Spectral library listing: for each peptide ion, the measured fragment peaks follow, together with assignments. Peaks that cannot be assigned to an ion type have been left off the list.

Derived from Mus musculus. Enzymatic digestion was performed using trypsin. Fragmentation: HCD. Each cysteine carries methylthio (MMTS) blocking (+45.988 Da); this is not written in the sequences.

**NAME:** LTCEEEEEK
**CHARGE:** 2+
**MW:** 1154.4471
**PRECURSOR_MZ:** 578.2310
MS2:
147.113 (54) <y1>
187.144 (360) <a2>
197.128 (74) <b2-H2O>
215.139 (227) <b2>
223.057 (34) <int(TC-CO)>
231.097 (28) <int(EE-CO)>
251.052 (41) <int(TC)>
258.145 (41) <y2-H2O>
259.093 (42) <int(EE)>
276.155 (64) <y2>
279.047 (33) <int(CE)>
346.125 (29) <b3-H2O>
370.125 (26) <int(EEE-H2O)>
387.187 (45) <y3-H2O>
388.134 (34) <int(EEE)>
405.198 (67) <y3>
408.089 (30) <int(CEE)>
516.231 (23) <y4-H2O>
521.686 (21) <y8^2+>
534.241 (71) <y4>
537.132 (25) <int(CEEE)>
569.223 (25) <precursor-H2O^2+>
645.272 (26) <y5-H2O>
663.283 (141) <y5>
774.315 (24) <y6-H2O>
792.325 (194) <y6>
923.312 (27) <y7-H2O>
941.322 (999) <y7>
1024.357 (44) <y8-H2O>
1042.368 (491) <y8>
How sure: 99%

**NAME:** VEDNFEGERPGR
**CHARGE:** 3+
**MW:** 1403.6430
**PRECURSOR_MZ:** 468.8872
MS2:
70.066 (140) <P immonium>
72.081 (999) <V immonium>
84.045 (82) <E-H2O immonium>
87.056 (30) <N immonium>
88.040 (41) <D immonium>
102.055 (147) <E immonium>
112.087 (37) <R-NH3 immonium>
120.081 (120) <F immonium>
175.119 (134) <y1>
201.123 (389) <a2>
229.118 (119) <b2>
230.077 (92) <int(DN)>
243.151 (42) <y4^2+>
329.193 (136) <y3>
336.182 (213) <y6^2+>
400.703 (62) <y7^2+>
465.725 (14) <y8-NH3^2+>
474.237 (67) <y8^2+>
485.295 (30) <y4>
522.749 (52) <y9-NH3^2+>
531.259 (410) <y9^2+>
579.767 (31) <y10-H2O^2+>
580.263 (35) <y10-NH3^2+>
588.773 (672) <y10^2+>
644.289 (101) <y11-H2O^2+>
653.294 (387) <y11^2+>
654.332 (56) <y6-NH3>
783.374 (33) <y7-NH3>
How sure: 99%

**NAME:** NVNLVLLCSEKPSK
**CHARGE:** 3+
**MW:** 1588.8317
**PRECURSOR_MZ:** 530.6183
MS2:
147.113 (88) <y1>
186.124 (999) <a2>
214.118 (316) <b2>
327.202 (378) <int(VNL)>
331.197 (244) <y3>
440.285 (127) <int(NLVL)>
459.294 (75) <y4>
525.771 (185) <y9^2+>
575.307 (97) <y10^2+>
631.848 (110) <y11^2+>
675.364 (177) <y6>
688.867 (252) <y12^2+>
824.362 (499) <y7>
937.446 (417) <y8>
1050.531 (618) <y9>
1149.597 (176) <y10>
How sure: 99%